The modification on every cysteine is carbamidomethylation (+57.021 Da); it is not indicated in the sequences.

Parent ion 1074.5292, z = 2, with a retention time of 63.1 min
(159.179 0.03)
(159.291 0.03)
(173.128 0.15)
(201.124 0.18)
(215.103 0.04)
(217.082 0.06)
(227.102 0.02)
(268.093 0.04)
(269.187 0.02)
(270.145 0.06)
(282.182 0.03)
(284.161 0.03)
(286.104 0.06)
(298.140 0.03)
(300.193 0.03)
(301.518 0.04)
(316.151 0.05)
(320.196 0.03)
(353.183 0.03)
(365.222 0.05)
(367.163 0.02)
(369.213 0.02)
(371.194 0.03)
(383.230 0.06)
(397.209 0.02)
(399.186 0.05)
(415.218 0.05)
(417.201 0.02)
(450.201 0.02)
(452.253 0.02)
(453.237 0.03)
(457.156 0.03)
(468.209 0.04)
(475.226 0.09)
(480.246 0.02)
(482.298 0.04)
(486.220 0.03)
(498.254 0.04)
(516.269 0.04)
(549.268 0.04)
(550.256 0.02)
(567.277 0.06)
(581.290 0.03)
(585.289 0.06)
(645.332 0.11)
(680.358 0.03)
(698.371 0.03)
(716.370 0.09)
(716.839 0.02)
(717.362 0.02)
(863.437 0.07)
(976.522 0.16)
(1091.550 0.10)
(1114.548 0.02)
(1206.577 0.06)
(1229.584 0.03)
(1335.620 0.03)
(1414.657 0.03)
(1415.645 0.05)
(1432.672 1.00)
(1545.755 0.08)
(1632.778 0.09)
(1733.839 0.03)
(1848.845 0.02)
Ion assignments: 173.13 [a2]; 201.12 [b2]; 215.10 [internal VD]; 217.08 [internal DT]; 227.10 [internal PE]; 282.18 [b3-H2O]; 298.14 [internal VDT-H2O]; 300.19 [b3]; 316.15 [internal VDT]; 397.21 [b4-H2O]; 415.22 [b4]; 417.20 [internal DTSL]; 457.16 [internal PEDD]; 475.23 [y4]; 498.25 [b5-H2O]; 516.27 [b5]; 585.29 [b6-H2O]; 645.33 [y6]; 698.37 [b7-H2O]; 716.84 [y13++]; 863.44 [y8]; 976.52 [y9]; 1091.55 [y10]; 1206.58 [y11]; 1335.62 [y12]; 1415.65 [y13-NH3]; 1432.67 [b13]; 1545.76 [y14]; 1632.78 [y15]; 1733.84 [y16]; 1848.85 [y17]
Rank 1: SLVDTSLPEDDLFAGIRDNA
Estimated confidence: very strong
Mods: none
Formula: C92H146N24O35
Mass error: +2.6 ppm
Intensity explained: 70%
Bonds covered: 14 of 19
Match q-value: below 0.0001
Protein: Mycothiol S-conjugate amidase (mca, A0ABY6IAR1)
Protein's organism: Streptomyces peucetius
Measured neutral mass: 2147.044 Da
Order not shown by the fragments: S1-L2, G15-I16, R17-A20

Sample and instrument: Derived from Streptomyces peucetius subsp. caesius. enzyme=trypsin. Instrument: Q Exactive HF (fragmentation by HCD).